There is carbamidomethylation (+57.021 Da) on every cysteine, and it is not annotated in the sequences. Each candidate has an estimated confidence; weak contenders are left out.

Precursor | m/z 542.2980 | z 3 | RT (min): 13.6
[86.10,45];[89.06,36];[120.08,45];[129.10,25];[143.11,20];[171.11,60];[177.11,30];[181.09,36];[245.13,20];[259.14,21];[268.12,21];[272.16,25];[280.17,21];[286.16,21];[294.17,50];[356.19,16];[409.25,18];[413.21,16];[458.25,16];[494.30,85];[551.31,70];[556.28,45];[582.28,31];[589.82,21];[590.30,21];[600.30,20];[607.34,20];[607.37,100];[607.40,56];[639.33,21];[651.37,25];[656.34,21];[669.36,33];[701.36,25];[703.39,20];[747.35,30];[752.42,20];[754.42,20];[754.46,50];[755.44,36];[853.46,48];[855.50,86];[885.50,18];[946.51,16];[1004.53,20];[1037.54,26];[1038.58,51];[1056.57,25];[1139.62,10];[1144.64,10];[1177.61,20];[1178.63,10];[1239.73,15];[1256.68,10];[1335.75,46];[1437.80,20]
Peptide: VATPSLSNTFISLFK
Reliability: 0.99
Mods: none | Elemental formula: C76H121N17O22 | Error: -9.2 ppm | Intensity explained: 41% | Neutral mass: 1623.872 Da | Order not shown by the fragments: V1-T3, S5-L6, S7-N8, S12-L13, F14-K15
What each peak is:
86.10 imm L/I
129.10 y1-18
272.16 b3
294.17 y2
494.30 y4
551.31 b6-18
600.30 internal-PSLSNT
607.37 y5
754.42 y14-18(2+)
754.46 y6
855.50 y7
1038.58 y9-18
1056.57 y9
1256.68 y11
1335.75 y12-18

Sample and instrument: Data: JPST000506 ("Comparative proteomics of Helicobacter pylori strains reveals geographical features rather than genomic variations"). Recorded for this sample: organism: Helicobacter pylori. The proteins had been digested by trypsin.